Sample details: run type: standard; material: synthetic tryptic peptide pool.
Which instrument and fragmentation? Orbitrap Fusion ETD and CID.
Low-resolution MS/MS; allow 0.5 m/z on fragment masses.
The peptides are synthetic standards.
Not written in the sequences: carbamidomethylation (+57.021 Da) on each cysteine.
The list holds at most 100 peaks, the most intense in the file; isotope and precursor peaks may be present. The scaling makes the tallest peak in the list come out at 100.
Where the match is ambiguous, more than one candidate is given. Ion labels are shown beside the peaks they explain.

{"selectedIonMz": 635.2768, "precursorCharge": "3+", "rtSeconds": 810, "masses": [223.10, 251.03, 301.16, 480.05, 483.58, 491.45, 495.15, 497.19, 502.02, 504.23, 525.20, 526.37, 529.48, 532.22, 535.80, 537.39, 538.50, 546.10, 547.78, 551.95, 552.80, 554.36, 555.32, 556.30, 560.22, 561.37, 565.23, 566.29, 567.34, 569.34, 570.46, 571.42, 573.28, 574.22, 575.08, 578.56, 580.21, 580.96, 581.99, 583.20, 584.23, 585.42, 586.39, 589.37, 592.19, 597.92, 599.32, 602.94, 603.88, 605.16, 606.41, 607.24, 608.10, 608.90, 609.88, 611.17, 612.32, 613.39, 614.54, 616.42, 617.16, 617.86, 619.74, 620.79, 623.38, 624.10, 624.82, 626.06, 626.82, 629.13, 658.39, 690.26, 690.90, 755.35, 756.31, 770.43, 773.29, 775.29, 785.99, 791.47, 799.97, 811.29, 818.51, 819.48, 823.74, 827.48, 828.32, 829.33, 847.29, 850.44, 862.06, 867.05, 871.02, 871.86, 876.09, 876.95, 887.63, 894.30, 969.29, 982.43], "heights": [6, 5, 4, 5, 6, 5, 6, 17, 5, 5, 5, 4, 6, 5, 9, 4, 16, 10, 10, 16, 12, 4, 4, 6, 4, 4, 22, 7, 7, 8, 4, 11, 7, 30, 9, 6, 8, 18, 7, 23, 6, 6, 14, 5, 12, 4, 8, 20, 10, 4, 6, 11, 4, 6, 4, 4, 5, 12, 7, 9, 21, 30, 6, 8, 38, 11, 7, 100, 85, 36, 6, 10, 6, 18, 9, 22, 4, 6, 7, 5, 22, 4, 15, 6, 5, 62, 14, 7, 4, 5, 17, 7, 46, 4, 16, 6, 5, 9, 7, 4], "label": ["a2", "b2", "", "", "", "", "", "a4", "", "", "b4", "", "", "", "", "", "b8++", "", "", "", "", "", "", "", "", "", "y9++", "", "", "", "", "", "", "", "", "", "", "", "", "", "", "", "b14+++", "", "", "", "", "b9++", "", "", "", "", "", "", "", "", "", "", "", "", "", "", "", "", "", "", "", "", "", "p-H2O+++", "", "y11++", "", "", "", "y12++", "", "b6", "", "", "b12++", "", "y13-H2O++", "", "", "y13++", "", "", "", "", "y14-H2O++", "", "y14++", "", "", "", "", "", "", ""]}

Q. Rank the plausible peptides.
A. YSNCLHYHERTHTGE [99%]

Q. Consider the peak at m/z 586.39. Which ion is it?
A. m/z 586.39 is due to b14+++, that is, the first 14 residues (YSNCLHYHERTHTG), charge 3+.

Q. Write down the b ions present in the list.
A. b2, b4, b6, b8, b9, b12 and b14.

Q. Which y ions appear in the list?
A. y9, y11, y12, y13 and y14.